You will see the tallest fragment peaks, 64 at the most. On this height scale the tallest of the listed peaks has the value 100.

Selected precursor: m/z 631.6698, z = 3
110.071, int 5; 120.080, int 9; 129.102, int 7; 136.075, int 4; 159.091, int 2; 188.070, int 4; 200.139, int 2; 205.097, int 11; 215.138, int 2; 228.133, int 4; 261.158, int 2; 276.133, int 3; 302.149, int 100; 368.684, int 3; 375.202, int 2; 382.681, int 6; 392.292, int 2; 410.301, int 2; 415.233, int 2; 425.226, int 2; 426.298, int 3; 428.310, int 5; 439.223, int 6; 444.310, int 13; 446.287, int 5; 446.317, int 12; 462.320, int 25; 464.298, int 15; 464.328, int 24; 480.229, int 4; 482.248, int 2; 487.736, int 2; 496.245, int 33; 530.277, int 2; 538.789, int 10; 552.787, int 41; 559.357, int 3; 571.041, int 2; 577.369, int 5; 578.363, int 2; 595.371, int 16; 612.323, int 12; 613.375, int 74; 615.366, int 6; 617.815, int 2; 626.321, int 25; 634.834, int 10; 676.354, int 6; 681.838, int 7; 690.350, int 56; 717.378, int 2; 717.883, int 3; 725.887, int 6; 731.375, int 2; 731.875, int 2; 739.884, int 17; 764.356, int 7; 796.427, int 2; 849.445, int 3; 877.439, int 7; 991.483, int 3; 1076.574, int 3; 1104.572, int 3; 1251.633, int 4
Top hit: HARDFHINLFQVLPW
Match confidence: very high
Other contenders: n/a
Formula: C91H129N25O20
Theoretical neutral mass: 1891.9846 Da
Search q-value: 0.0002
Taxon: Homo sapiens
Residues the ladder does not order: H1-D4, F5-H6
Peak identities: 110.071 -> immonium H | 120.080 -> immonium F | 159.091 -> immonium W | 200.139 -> int. IN-CO | 205.097 -> y1 | 228.133 -> int. IN | 261.158 -> int. LF | 276.133 -> int. FQ | 302.149 -> y2 | 375.202 -> int. NLF | 382.681 -> b6++ | 415.233 -> y3 | 439.223 -> b7++ | 480.229 -> b4 | 487.736 -> b8-NH3++ | 496.245 -> b8++ | 552.787 -> b9++ | 626.321 -> b10++ | 681.838 -> b11-NH3++ | 690.350 -> b11++ | 731.375 -> b12-NH3++ | 731.875 -> b12-NH3++ 13C | 739.884 -> b12++ | 764.356 -> b6 | 796.427 -> b13++ | 849.445 -> a7 | 877.439 -> b7 | 991.483 -> b8 | 1076.574 -> a9 | 1104.572 -> b9 | 1251.633 -> b10

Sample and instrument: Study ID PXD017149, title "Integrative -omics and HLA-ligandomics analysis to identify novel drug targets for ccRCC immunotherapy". Species of origin: Homo sapiens. Note that the peptides were measured with no protease digestion. Peptides were fragmented with HCD and the spectra were recorded on LTQ Orbitrap.